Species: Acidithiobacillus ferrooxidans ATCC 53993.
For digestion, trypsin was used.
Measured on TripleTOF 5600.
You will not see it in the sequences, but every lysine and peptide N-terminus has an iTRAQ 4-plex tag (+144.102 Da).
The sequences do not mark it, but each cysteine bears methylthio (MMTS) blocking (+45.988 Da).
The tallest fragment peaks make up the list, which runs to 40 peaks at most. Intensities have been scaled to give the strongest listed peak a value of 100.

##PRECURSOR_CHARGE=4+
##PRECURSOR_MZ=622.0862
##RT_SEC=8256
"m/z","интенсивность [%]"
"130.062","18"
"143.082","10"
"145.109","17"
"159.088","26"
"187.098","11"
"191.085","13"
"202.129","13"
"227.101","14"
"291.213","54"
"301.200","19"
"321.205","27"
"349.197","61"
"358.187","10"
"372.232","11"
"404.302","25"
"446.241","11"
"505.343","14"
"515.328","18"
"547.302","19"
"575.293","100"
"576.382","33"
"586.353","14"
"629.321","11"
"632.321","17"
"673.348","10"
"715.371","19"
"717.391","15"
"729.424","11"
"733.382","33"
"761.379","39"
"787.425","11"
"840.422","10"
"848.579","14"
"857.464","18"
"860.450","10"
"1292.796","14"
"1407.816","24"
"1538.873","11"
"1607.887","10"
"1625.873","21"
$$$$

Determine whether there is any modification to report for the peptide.
No.

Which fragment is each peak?
291.213: y1+ +K
404.302: y2+ +I
505.343: y3+ +T
576.382: y4+ +A
848.579: y5+ +K
1292.796: y9+
1407.816: y10+ +D
1538.873: y11+ +M
1625.873: y12+ +S
202.129: b1+ +G
349.197: b2+ +F
575.293: b4+ +PE
761.379: b5+ +W
860.450: b6+ +V
1607.887: y12-H2O+
321.205: a2+
227.101: int(PE)
515.328: int(ELK)
145.109: intact tag

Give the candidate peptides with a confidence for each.
GFPEWVSMDTTELKATIK, secure

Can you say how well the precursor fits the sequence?
Theoretical m/z 622.0898; mass error -5.7 ppm.

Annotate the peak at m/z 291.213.
m/z 291.213 represents y1+, namely the last residue (K), charge 1+.

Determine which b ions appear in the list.
b1, b2, b4, b5 and b6.

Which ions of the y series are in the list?
y1, y2, y3, y4, y5, y9, y10, y11 and y12.